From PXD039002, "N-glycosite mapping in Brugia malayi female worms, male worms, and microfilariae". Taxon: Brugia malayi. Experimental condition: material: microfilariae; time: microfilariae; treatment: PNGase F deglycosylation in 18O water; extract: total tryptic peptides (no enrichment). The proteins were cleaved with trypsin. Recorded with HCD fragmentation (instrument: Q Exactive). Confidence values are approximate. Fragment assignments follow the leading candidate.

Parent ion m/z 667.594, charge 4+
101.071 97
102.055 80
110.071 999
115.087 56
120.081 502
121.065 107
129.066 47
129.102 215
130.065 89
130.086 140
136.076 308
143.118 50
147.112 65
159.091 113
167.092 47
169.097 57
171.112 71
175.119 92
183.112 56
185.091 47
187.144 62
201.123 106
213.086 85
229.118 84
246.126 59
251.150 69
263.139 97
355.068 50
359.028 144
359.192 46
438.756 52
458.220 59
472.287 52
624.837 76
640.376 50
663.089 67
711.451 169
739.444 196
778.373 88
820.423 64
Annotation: {"110.07": "imm H", "136.08": "imm Y", "129.10": "y1-H2O", "739.44": "b7", "711.45": "a7", "130.09": "y1-NH3", "201.12": "int ID-CO", "101.07": "imm Q", "778.37": "y6", "229.12": "int ID", "102.06": "imm E", "624.84": "b12²⁺", "171.11": "int AV", "251.15": "int LH", "663.09": "p-H2O⁴⁺", "147.11": "y1", "820.42": "b15²⁺", "458.22": "y7²⁺", "169.10": "int PA", "438.76": "b8²⁺", "472.29": "b4", "143.12": "int AV-CO", "640.38": "b6", "185.09": "b2-H2O", "359.19": "y3-NH3"}
Sequence: TTLRPAVHSGIDLYDLHC(+57.02)LEQTK (confidence 90%)
Molecular formula: C116H187N33O37S
Matched intensity: 67%
Backbone bonds with an ion: 9 of 22
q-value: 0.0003
Measured neutral mass: 2666.347 Da
Order not shown by the fragments: T1-R4, P5-A6, S9-D12, L13-D15, C18-T22